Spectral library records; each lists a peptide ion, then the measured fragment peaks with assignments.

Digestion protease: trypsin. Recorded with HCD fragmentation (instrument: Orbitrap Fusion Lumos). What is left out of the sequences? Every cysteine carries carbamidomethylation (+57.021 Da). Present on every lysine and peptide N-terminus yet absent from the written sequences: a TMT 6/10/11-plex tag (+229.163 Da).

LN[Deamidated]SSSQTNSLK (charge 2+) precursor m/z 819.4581
(117.82,2.5),(154.70,2.4),(154.74,2.6),(175.16,2.7),(176.16,3.4),(178.24,8.4)
(178.25,13.3),(183.05,2.5),(188.16,9.9),(197.70,2.6),(216.10,3.8) internal SQ,(223.35,2.9)
(229.18,2.7),(230.17,100.0) whole tag,(242.72,2.9),(245.32,2.7),(292.56,3.4),(305.39,3.5)
(315.26,12.7) a1,(343.25,11.3) b1,(376.27,34.5) y1,(394.87,3.0),(418.27,3.3),(428.85,3.7)
(458.28,53.6) b2,(485.34,3.7),(489.36,11.3) y2,(504.58,3.1),(517.32,5.7) a3,(521.48,3.6)
(545.31,17.8) b3,(576.39,14.9) y3,(587.27,3.6),(604.35,10.2) a4,(632.34,10.9) b4,(673.41,4.4) y4-NH3
(690.43,13.3) y4,(691.38,8.4) a5,(701.36,7.0) b5-H2O,(719.37,15.7) b5,(736.40,11.7),(791.48,15.3) y5
(804.45,4.2),(829.42,6.6) b6-H2O,(847.44,21.4) b6,(912.27,3.4),(920.48,4.9) a7,(948.48,8.5) b7
(1006.57,7.5) y7,(1034.53,4.2) a8,(1044.51,5.2) b8-H2O,(1045.50,4.4) b8-NH3,(1062.52,16.8) b8,(1093.60,4.3) y8
(1121.56,6.2) a9,(1131.55,4.7) b9-H2O,(1149.55,9.9) b9,(1180.63,9.5) y9,(1278.63,3.8) y10-NH3,(1280.64,4.0)
(1286.10,3.6),(1295.66,8.4) y10,(1479.78,4.6),(1483.78,3.6)
Chance of being right: 99%